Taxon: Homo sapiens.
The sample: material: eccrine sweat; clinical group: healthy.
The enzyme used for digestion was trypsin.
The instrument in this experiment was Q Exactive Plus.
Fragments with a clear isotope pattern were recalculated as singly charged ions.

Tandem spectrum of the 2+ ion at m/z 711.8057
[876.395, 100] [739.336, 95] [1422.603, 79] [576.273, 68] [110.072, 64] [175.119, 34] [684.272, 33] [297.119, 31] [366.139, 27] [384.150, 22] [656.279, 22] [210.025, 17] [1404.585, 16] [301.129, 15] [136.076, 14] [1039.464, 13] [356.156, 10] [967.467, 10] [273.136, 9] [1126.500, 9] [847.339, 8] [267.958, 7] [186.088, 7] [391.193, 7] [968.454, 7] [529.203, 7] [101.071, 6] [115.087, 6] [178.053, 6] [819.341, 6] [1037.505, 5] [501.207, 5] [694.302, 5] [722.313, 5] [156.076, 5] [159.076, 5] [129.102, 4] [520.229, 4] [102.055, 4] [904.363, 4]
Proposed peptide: [Gln->pyro-Glu]-QGQSYHYGQTDR
ID confidence: 99%
Chemical formula: C60H83N19O22
Calculated mass: 1421.5960 Da
Mass error: +0.6 ppm
Bonds covered: 8 of 11
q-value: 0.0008
Measured neutral mass: 1421.597 Da
Stretches of unproven order: Q1-Q3, T10-D11
Assignments:
[876.395, 100](y7) [739.336, 95](y6) [1422.603, 79](parent) [576.273, 68](y5) [110.072, 64](immonium H) [175.119, 34](y1) [684.272, 33](b6) [297.119, 31](b3) [366.139, 27](b4-H2O) [384.150, 22](b4) [656.279, 22](a6) [210.025, 17](none) [1404.585, 16](none) [301.129, 15](int(YH)) [136.076, 14](immonium Y) [1039.464, 13](y8) [356.156, 10](a4) [967.467, 10](none) [273.136, 9](int(YH-CO)) [1126.500, 9](y9) [847.339, 8](b7) [267.958, 7](none) [186.088, 7](int(GQ)) [391.193, 7](y3) [968.454, 7](none) [529.203, 7](b5-H2O) [101.071, 6](immonium Q) [115.087, 6](none) [178.053, 6](none) [819.341, 6](a7) [1037.505, 5](none) [501.207, 5](none) [694.302, 5](none) [722.313, 5](y6-NH3) [156.076, 5](none) [159.076, 5](none) [129.102, 4](none) [520.229, 4](y8²⁺) [102.055, 4](none) [904.363, 4](b8)